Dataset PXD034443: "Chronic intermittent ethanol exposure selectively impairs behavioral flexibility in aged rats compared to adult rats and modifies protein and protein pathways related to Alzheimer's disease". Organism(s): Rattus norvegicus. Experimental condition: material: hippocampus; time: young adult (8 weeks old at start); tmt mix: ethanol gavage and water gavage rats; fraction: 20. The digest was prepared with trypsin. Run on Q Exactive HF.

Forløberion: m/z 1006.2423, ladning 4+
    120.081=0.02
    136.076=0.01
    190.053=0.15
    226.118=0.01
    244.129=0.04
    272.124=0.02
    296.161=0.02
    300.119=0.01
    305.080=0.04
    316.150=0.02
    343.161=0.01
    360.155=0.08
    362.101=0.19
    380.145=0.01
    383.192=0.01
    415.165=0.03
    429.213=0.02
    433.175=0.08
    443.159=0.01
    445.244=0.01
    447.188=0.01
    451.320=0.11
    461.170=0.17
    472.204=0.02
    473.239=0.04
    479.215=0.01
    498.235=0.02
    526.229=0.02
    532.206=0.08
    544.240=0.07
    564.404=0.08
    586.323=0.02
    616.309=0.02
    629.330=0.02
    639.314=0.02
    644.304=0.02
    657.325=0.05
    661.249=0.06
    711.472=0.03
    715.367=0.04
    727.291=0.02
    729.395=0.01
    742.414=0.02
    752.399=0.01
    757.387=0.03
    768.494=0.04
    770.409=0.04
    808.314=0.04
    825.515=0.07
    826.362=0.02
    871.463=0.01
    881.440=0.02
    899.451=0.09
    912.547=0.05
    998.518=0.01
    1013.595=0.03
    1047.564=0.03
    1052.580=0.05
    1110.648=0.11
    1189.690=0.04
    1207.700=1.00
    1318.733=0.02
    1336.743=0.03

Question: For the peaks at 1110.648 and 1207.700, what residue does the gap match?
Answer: Here the gap is 97.052, a match for proline (P) with its residue mass of 97.053.

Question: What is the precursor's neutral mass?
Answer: Taking the proton mass 1.00728 off the m/z and then multiplying by 4 gives 4020.940 Da.

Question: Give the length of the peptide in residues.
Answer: It has 34 residues.

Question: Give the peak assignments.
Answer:
120.081 imm(F)
136.076 imm(Y)
190.053 b1
272.124 internal DGV
296.161 internal PPT
305.080 b2
316.150 internal VSE
343.161 internal DGVA
360.155 internal PFD
362.101 b3
380.145 internal SEY
383.192 internal PPTS
429.213 internal PSPF
433.175 a4
443.159 b4-H2O
447.188 internal SPFD
451.320 y1
461.170 b4
473.239 internal PFDL
479.215 internal SEYV
532.206 b5
544.240 internal PSPFD
564.404 y2
586.323 internal PFDLL
657.325 internal PSPFDL
661.249 b6
711.472 y3
715.367 internal PFDLLE
768.494 y4
808.314 b7
825.515 y5
912.547 y6
1013.595 y7
1110.648 y8
1189.690 y9-H2O
1207.700 y9
1318.733 y10-H2O
1336.743 y10

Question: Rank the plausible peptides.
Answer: [+42.0106]-M[+15.9949]DGVAEFSEYVSETVDVPSPFDLLEPPTSGGFLK[+304.2071]
Confidence: confident

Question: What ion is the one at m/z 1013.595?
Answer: m/z 1013.595 is identified as y7, representing the last 7 residues (TSGGFLK), charge 1+.

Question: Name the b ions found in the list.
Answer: b1, b2, b3, b4, b5, b6 and b7.

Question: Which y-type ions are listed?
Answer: y1, y2, y3, y4, y5, y6, y7, y8, y9 and y10.

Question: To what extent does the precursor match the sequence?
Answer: m/z (calc) = 1006.2423; error = 0.0 ppm.